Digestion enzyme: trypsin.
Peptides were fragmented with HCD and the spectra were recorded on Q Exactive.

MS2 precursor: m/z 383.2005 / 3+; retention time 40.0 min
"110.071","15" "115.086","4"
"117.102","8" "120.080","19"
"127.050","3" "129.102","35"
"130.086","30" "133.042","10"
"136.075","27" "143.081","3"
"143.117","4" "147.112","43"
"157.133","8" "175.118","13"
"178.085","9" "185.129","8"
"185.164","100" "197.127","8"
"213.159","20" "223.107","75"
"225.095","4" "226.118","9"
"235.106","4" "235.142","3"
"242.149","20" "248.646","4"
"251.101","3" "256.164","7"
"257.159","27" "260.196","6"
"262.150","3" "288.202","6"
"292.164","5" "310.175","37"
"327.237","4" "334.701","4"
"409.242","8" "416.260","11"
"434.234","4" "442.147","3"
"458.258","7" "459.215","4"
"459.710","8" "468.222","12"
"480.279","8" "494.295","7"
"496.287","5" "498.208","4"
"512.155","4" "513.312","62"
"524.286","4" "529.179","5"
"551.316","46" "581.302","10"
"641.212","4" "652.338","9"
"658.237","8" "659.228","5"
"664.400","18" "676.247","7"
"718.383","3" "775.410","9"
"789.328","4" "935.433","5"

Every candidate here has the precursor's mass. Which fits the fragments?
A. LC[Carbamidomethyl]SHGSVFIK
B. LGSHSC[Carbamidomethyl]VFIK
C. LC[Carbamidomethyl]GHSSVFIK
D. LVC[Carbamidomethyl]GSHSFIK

The answer is LVC[Carbamidomethyl]GSHSFIK, option D.

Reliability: almost certain
Peak labels: Imm-H at 110.071; Imm-F at 120.080; y1-H2O at 129.102; y1-NH3 at 130.086; Imm-C(cam) at 133.042; y1 at 147.112; a2 at 185.164; b2 at 213.159; y2 at 260.196; int. C[Carbamidomethyl]GSH at 442.147; y8-H2O 2+ at 459.215; y8-NH3 2+ at 459.710; y8 2+ at 468.222; y4 at 494.295; y6 at 718.383; y7 at 775.410; y8 at 935.433
Probably mixed in: VLAAVYK [z=2] - y2 at 310.175; y3 at 409.242; y4 at 480.279; y5 at 551.316; y6 at 664.400